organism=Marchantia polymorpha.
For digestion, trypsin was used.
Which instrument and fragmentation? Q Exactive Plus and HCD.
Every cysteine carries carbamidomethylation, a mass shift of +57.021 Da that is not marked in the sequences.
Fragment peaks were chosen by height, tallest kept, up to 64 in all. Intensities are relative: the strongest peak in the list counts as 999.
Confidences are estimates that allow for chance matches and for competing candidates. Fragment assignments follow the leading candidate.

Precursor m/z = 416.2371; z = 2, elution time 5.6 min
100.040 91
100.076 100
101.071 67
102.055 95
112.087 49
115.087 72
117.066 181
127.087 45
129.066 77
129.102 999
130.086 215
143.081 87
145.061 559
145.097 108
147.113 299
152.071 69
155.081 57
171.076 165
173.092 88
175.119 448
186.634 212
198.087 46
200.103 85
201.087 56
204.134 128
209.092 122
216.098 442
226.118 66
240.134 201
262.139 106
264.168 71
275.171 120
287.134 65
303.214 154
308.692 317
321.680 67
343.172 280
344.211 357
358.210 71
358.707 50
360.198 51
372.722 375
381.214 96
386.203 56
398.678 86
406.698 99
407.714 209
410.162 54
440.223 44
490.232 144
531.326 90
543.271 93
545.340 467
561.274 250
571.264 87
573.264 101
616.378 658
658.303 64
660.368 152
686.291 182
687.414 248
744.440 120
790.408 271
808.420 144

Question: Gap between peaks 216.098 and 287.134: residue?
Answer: Between the peaks lies a gap of 71.036, matching alanine (A), for which the residue mass is 71.037.

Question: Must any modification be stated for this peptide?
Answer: Negative.

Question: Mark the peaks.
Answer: 175.119 (y(1) +R) | 303.214 (y(2) +K) | 545.340 (y(4) +EI) | 616.378 (y(5) +A) | 308.692 (y(5) 2+) | 687.414 (y(6) +A) | 344.211 (y(6) 2+) | 744.440 (y(7) +G) | 372.722 (y(7) 2+) | 145.061 (b(2) +SG) | 216.098 (b(3) +A) | 287.134 (b(4) +A) | 264.168 (y(4)-H2O 2+) | 198.087 (b(3)-H2O) | 117.066 (a(2)) | 101.071 (int GA-CO) | 115.087 (int AA-CO) | 129.066 (int GA) | 143.081 (int AA) | 173.092 (int AE-CO) | 200.103 (int GAA) | 201.087 (int AE) | 102.055 (imm(E)) | 112.087 (imm(R-NH3))

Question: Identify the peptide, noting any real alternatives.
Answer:
  SGAAEIKR 99%

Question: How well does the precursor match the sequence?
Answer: The theoretical m/z is 416.2378, which gives an error of -1.6 ppm.

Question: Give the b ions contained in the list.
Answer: b2, b3 and b4.

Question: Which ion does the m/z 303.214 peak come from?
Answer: The annotation at m/z 303.214 is y(2), which stands for the last 2 residues (KR), charge 1+.

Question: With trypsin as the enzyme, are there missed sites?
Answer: Yes: after K7 (1 in all).